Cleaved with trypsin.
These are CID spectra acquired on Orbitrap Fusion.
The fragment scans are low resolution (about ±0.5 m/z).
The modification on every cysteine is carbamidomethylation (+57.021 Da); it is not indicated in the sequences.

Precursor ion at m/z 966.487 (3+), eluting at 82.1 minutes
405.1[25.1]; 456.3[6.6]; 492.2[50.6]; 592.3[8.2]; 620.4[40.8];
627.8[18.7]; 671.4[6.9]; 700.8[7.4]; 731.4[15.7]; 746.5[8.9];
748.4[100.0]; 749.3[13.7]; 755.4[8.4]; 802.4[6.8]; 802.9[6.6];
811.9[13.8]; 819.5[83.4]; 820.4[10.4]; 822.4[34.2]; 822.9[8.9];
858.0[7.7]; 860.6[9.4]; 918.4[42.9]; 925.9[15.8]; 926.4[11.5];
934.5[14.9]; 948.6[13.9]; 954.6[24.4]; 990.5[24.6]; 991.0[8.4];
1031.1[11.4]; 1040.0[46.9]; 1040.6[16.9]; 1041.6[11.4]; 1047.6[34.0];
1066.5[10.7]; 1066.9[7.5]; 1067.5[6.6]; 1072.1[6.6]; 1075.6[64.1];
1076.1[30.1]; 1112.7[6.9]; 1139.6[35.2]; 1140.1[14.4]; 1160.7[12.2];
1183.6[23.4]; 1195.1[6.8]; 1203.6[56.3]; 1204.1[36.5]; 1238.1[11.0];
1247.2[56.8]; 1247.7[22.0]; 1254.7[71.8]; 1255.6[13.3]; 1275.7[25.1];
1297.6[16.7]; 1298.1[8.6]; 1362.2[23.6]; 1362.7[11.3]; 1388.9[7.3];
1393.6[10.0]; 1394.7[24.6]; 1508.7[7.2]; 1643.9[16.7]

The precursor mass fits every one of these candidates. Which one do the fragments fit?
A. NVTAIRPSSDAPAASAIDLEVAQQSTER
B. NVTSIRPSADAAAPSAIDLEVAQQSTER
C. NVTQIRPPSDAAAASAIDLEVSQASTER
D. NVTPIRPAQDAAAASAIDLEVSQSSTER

B, peptide NVTSIRPSADAAAPSAIDLEVAQQSTER.

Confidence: 0.99
Assignments: y3 (405.1), y4 (492.2), b12++ (592.3), y5 (620.4), b13++ (627.8), b6 (671.4), y6-NH3 (731.4), b16-H2O++ (746.5), y6 (748.4), y6 13C (749.3), b16++ (755.4), y7-NH3 (802.4), b17-H2O++ (802.9), b17++ (811.9), y7 (819.5), y7 13C (820.4), y15++ (822.4), y16++ (858.0), b18-H2O++ (860.6), y8 (918.4), b19++ (925.9), b20++ (990.5), b21-H2O++ (1031.1), b21++ (1040.0), y9 (1047.6), b22-H2O++ (1066.5), b22++ (1075.6), b11 (1112.7), b23++ (1139.6), y10 (1160.7), b12 (1183.6), b24++ (1203.6), b25-H2O++ (1238.1), b25++ (1247.2), b13 (1254.7), b13 13C (1255.6), y11 (1275.7), b26++ (1297.6), b27++ (1362.2), y12 (1388.9), y15 (1643.9)